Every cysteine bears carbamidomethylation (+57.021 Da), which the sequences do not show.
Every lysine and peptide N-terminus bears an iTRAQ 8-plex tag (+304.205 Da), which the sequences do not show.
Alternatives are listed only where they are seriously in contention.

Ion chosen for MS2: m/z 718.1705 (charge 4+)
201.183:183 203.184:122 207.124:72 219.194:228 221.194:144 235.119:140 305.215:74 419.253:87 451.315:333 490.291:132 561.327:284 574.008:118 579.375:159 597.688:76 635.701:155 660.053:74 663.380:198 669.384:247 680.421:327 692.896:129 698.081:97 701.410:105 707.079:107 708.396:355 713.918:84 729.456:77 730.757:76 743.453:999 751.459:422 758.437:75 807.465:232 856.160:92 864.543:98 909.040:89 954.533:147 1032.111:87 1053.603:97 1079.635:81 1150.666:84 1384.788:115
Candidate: NAAFVFVKPHANTLATQK
Confidence in the match: firm
Other possibilities: none
Chemical formula: C111[13C]21H213N34[15N]3O33
Calculated mass: 2868.6742 Da
Share of listed intensity explained: 79%
Measured neutral mass: 2868.653 Da
Stretches of unproven order: P9-H10
Assignments:
451.315  y1+
579.375  y2+
680.421  y3+
751.459  y4+
864.543  y5+
1079.635  y7+
1150.666  y8+
1384.788  y10+
692.896  y10++
909.040  y11++
1032.111  y13++
419.253  b1+
490.291  b2+
561.327  b3+
708.396  b4+
807.465  b5+
954.533  b6+
1053.603  b7+
743.453  b8++
574.008  b10+++
597.688  b11+++
635.701  b12+++
669.384  b13+++
707.079  b14+++
730.757  b15+++
713.918  prec-NH3++++
207.124  internal PH-CO
235.119  internal PH
305.215  intact tag

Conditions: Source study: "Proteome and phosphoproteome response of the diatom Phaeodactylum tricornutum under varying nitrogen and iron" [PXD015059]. Sampled organism(s): Phaeodactylum tricornutum. Recorded for this sample: material: cells; fraction: fraction 1. Recorded on LTQ Orbitrap Velos.